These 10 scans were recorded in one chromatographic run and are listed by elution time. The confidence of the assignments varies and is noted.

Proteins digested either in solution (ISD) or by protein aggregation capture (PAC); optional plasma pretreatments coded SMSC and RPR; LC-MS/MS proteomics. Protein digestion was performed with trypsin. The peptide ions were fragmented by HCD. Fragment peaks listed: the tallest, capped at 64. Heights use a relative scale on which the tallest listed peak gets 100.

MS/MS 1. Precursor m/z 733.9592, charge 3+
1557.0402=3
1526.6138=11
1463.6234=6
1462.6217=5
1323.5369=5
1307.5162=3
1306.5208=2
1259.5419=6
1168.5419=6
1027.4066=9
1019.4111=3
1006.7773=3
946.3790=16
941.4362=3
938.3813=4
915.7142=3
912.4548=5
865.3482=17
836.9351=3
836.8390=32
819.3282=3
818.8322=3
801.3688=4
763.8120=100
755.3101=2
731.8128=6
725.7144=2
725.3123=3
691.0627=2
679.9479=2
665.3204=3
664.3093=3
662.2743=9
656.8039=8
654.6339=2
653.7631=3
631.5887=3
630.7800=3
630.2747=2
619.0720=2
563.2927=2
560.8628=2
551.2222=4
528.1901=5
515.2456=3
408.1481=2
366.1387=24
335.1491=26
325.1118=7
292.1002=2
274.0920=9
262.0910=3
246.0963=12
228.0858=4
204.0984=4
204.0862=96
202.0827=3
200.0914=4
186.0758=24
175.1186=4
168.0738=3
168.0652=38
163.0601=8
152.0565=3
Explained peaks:
168.0652,ox HexNAc-2H2O
175.1186,y1
186.0758,ox HexNAc-H2O
202.0827,b2
204.0862,ox HexNAc
335.1491,y2
366.1387,ox HexHexNAc
528.1901,ox Hex2HexNAc
551.2222,y4
662.2743,Y0 2+
664.3093,y5
755.3101,b7-H2O
763.8120,Y1 2+
801.3688,y6
836.8390,Y1+Fuc 2+
865.3482,Y2 2+
938.3813,Y2+Fuc 2+
946.3790,Y3 2+
1027.4066,Y4 2+
1323.5369,Y0
1526.6138,Y1
Sequence: SNSSM(ox)HITDC(cam)R with an N-glycan of about 876 Da, composition not settled, strong
Neutral mass: 2198.856 Da

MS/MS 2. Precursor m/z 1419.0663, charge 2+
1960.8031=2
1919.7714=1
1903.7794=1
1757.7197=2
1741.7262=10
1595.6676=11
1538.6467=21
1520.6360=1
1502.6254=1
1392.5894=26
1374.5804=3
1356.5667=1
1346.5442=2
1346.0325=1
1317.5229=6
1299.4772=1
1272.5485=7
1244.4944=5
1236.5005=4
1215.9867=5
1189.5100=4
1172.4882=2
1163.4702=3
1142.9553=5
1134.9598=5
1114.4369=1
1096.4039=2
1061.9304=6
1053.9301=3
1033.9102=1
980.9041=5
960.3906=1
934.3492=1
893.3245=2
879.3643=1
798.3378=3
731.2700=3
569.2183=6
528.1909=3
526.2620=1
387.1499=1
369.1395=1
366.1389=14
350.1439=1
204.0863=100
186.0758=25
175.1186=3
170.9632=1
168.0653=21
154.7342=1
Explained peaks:
168.0653,ox HexNAc-2H2O
175.1186,y1
186.0758,ox HexNAc-H2O
204.0863,ox HexNAc
366.1389,ox HexHexNAc
369.1395,b3-H2O
387.1499,b3
526.2620,y4
528.1909,ox Hex2HexNAc
798.3378,Y2 2+
879.3643,Y3 2+
960.3906,Y4 2+
1189.5100,Y0
1392.5894,Y1
1538.6467,Y1+Fuc
1595.6676,Y2
1741.7262,Y2+Fuc
1757.7197,Y3
1919.7714,Y4
Sequence: EEQYN(HexNAc5Hex3Fuc1)STYR, strong
Mass error: +0.0 ppm
Backbone bonds with an ion: 3 of 8
Neutral mass: 2836.118 Da

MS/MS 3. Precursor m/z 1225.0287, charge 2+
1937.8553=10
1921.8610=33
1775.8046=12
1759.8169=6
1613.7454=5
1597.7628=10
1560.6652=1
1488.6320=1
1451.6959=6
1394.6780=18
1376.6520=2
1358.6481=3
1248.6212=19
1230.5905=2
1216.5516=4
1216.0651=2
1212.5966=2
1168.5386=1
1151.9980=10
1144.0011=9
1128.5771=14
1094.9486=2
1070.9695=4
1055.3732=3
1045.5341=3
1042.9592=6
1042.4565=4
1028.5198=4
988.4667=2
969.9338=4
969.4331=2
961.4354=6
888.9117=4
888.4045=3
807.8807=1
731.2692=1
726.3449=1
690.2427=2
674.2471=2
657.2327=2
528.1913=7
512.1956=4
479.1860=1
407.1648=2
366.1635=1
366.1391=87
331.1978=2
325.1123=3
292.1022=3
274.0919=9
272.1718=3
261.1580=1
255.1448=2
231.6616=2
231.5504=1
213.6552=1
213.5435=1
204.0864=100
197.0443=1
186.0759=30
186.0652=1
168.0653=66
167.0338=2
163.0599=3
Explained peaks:
168.0653,ox HexNAc-2H2O
186.0759,ox HexNAc-H2O
204.0864,ox HexNAc
255.1448,y2-NH3
261.1580,b2
272.1718,y2
366.1391,ox HexHexNAc
512.1956,ox HexHexNAcFuc
528.1913,ox Hex2HexNAc
726.3449,Y2 2+
888.4045,Y4 2+
888.9117,Y4 2+ M+1
969.4331,Y5 2+
969.9338,Y5 2+ M+1
1045.5341,Y0
1248.6212,Y1
1394.6780,Y1+Fuc
1451.6959,Y2
1597.7628,Y2+Fuc
1613.7454,Y3
1775.8046,Y4
1937.8553,Y5
Sequence: FLPSNGSAPR carrying about 1404 Da of N-glycan of unsettled composition, strong
Neutral mass: 2448.043 Da

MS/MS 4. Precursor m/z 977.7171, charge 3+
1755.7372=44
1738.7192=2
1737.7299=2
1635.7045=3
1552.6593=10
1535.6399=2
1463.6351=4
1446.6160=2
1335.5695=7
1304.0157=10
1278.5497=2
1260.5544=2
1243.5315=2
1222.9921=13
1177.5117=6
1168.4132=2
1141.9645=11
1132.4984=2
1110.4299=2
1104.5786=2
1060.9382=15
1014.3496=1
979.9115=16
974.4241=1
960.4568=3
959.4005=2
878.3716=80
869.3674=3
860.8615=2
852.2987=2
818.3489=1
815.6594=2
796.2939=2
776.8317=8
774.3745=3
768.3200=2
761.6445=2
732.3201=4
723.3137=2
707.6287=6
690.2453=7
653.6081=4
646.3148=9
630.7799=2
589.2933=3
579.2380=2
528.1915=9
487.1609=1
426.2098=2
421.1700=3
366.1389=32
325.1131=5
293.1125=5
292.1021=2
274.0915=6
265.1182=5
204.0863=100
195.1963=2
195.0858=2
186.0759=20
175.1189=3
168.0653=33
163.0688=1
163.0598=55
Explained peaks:
168.0653,ox HexNAc-2H2O
175.1189,y1
186.0759,ox HexNAc-H2O
204.0863,ox HexNAc
265.1182,a2
293.1125,b2
366.1389,ox HexHexNAc
421.1700,b3
426.2098,y4-NH3
528.1915,ox Hex2HexNAc
579.2380,b5
630.7799,y11 2+
653.6081,Y2 3+
707.6287,Y3 3+
761.6445,Y4 3+
776.8317,Y0 2+
796.2939,b7
815.6594,Y5 3+
878.3716,Y1 2+
974.4241,y8
979.9115,Y2 2+
1060.9382,Y3 2+
1110.4299,b9
1132.4984,y10
1141.9645,Y4 2+
1222.9921,Y5 2+
1243.5315,y11-NH3
1260.5544,y11
1552.6593,Y0
1755.7372,Y1
Sequence: YEQGTGC(cam)WQGPNR, glycosylated (about 1378 Da of glycan, composition uncertain), strong
Neutral mass: 2930.129 Da

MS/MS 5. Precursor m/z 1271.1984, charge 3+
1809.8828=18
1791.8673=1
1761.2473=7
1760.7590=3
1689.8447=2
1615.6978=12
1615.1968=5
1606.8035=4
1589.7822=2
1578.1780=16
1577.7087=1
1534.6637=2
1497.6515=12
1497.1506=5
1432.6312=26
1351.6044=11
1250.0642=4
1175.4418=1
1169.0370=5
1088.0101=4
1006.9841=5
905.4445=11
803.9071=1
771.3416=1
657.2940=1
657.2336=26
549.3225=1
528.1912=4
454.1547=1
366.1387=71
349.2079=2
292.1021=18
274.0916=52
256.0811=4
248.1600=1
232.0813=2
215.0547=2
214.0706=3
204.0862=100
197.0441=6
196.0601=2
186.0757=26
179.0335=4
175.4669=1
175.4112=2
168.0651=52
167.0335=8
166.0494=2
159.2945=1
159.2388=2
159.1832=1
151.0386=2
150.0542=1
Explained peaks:
168.0651,ox HexNAc-2H2O
186.0757,ox HexNAc-H2O
204.0862,ox HexNAc
248.1600,y2
274.0916,ox NeuAc-H2O
292.1021,ox NeuAc
349.2079,y3
366.1387,ox HexHexNAc
528.1912,ox Hex2HexNAc
549.3225,y5
657.2336,ox HexHexNAcNeuAc
657.2940,b6
771.3416,b7
803.9071,Y0 2+
905.4445,Y1 2+
1006.9841,Y2 2+
1088.0101,Y3 2+
1169.0370,Y4 2+
1250.0642,Y5 2+
1606.8035,Y0
1809.8828,Y1
Sequence: FVEGSHN(HexNAc4Hex5NeuAc2)STVSLTTK, strong
Mass error: +0.3 ppm
Backbone bonds with an ion: 5 of 14
Neutral mass: 3810.573 Da

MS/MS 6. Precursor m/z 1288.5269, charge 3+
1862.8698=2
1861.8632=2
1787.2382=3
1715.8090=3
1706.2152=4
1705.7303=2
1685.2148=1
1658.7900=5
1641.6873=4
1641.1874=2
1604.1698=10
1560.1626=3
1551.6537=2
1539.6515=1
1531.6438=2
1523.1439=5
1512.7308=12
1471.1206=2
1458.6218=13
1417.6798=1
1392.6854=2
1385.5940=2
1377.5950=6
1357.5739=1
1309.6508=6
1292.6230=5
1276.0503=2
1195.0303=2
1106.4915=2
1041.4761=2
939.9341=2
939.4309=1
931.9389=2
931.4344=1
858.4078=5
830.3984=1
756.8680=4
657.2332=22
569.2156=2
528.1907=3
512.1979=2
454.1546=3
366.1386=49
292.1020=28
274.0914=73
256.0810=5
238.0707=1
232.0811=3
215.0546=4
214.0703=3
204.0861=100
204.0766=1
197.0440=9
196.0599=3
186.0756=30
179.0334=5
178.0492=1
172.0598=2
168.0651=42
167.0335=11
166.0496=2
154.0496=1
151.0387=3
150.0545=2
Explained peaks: no ion series assigned
Sequence: unidentified
Neutral mass: 3862.559 Da

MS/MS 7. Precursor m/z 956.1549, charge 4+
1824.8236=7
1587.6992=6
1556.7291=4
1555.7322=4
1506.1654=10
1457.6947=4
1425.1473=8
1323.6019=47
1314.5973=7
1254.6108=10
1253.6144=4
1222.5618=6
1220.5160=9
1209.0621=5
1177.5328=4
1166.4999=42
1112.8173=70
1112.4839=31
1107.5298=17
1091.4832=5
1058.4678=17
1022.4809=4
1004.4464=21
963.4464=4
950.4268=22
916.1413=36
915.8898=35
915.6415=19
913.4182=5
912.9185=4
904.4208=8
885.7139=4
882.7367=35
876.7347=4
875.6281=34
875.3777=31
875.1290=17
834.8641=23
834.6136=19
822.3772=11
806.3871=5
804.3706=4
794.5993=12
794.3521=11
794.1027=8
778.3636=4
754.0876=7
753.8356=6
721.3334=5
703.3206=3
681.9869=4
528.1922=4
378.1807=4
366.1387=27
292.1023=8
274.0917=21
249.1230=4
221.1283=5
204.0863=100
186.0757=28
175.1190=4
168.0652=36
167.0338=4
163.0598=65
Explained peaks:
168.0652,ox HexNAc-2H2O
175.1190,y1
186.0757,ox HexNAc-H2O
204.0863,ox HexNAc
221.1283,a2
249.1230,b2
366.1387,ox HexHexNAc
378.1807,b3-H2O
528.1922,ox Hex2HexNAc
703.3206,b6-H2O
721.3334,b6
794.1027,Y4 4+
794.3521,Y4 4+ M+1
794.5993,Y4 4+ M+2
804.3706,b7-H2O
822.3772,b7
834.6136,Y5 4+
834.8641,Y5 4+ M+1
882.7367,Y1 3+
950.4268,Y2 3+
1004.4464,Y3 3+
1058.4678,Y4 3+
1091.4832,b10
1112.4839,Y5 3+
1112.8173,Y5 3+ M+1
1323.6019,Y1 2+
1425.1473,Y2 2+
1506.1654,Y3 2+
Sequence: FTFTSHTPGDHQIC(cam)LHSNSTR, glycosylated (about 1378 Da of glycan, composition uncertain), strong
Neutral mass: 3820.590 Da

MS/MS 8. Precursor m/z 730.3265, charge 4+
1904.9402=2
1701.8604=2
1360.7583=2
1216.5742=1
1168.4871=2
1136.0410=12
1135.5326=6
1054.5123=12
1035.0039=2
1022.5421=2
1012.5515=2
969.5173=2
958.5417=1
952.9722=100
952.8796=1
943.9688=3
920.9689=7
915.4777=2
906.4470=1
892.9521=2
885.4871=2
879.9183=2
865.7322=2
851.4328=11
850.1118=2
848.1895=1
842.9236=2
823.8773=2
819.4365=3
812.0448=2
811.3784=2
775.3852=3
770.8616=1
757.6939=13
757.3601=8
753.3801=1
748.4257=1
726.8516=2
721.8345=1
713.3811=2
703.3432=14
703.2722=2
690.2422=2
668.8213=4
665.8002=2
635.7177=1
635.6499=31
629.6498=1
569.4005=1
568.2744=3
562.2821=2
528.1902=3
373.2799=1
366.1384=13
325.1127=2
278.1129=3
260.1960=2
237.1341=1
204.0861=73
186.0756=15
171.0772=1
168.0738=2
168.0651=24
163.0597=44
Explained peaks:
168.0651,ox HexNAc-2H2O
186.0756,ox HexNAc-H2O
204.0861,ox HexNAc
260.1960,y2
278.1129,b2
366.1384,ox HexHexNAc
373.2799,y3
528.1902,ox Hex2HexNAc
568.2744,Y3 4+
569.4005,y5-CH4SO
635.6499,Y1 3+
703.3432,Y2 3+
721.8345,b12 2+
748.4257,y6
757.3601,Y3 3+
757.6939,Y3 3+ M+1
811.3784,Y4 3+
851.4328,Y0 2+
885.4871,y7
952.9722,Y1 2+
958.5417,y8-CH4SO
1022.5421,y8
1054.5123,Y2 2+
1135.5326,Y3 2+
1136.0410,Y3 2+ M+1
1216.5742,Y4 2+
1360.7583,y12-CH4SO
1701.8604,Y0
1904.9402,Y1
Sequence: YN(HexNAc2Hex5)TSTLHHDIM(ox)LLK, strong
Mass error: -0.5 ppm
Backbone bonds with an ion: 6 of 13
Neutral mass: 2917.277 Da

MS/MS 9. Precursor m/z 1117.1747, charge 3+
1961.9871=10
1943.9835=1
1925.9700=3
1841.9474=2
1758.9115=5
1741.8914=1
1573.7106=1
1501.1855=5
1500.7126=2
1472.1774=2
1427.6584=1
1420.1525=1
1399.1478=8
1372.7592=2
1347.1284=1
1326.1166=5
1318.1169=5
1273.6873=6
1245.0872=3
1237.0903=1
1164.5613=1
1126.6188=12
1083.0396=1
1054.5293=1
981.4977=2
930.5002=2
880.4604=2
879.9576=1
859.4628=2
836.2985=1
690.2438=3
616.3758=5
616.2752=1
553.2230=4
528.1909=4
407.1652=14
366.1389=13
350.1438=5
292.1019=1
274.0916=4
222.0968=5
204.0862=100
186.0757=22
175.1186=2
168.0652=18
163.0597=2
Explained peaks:
168.0652,ox HexNAc-2H2O
175.1186,y1
186.0757,ox HexNAc-H2O
204.0862,ox HexNAc
366.1389,ox HexHexNAc
528.1909,ox Hex2HexNAc
616.2752,b7-NH3
616.3758,y5
859.4628,y8
879.9576,Y0 2+
880.4604,Y0 2+ M+1
930.5002,y9
981.4977,Y1 2+
1054.5293,Y1+Fuc 2+
1083.0396,Y2 2+
1126.6188,y11
1245.0872,Y4 2+
1273.6873,y12
1326.1166,Y5 2+
1372.7592,y13
1758.9115,Y0
1961.9871,Y1
Sequence: NGSGAVFPVAGADVQTLR plus an N-glycan near 1591 Da; its composition is open, strong
Neutral mass: 3348.502 Da

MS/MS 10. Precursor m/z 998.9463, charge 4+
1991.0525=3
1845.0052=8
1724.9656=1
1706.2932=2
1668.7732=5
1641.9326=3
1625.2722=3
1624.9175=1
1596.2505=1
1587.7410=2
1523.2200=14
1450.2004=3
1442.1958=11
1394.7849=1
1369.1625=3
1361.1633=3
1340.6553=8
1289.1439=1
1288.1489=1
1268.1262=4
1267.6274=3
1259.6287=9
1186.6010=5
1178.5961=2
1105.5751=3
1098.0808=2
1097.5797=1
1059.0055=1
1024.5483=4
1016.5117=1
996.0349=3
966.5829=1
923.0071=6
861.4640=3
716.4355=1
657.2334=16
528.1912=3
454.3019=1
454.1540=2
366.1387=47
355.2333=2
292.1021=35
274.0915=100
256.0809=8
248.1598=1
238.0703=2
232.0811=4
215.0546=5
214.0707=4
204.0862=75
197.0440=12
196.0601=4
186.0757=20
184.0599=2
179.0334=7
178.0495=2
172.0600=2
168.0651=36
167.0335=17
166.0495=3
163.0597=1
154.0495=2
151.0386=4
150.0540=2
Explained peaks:
168.0651,ox HexNAc-2H2O
186.0757,ox HexNAc-H2O
204.0862,ox HexNAc
248.1598,y2
274.0915,ox NeuAc-H2O
292.1021,ox NeuAc
355.2333,b3
366.1387,ox HexHexNAc
454.3019,b4
528.1912,ox Hex2HexNAc
657.2334,ox HexHexNAcNeuAc
716.4355,b6
923.0071,Y1 2+
966.5829,b8
996.0349,Y1+Fuc 2+
1024.5483,Y2 2+
1097.5797,Y2+Fuc 2+
1098.0808,Y2+Fuc 2+ M+1
1105.5751,Y3 2+
1186.6010,Y4 2+
1267.6274,Y5 2+
1268.1262,Y5 2+ M+1
1394.7849,b12
1641.9326,Y0
1845.0052,Y1
1991.0525,Y1+Fuc
Sequence: LLQVVYLHSNN(HexNAc4Hex5Fuc1NeuAc2)ITK, strong
Mass error: +0.2 ppm
Backbone bonds with an ion: 5 of 13
Neutral mass: 3991.756 Da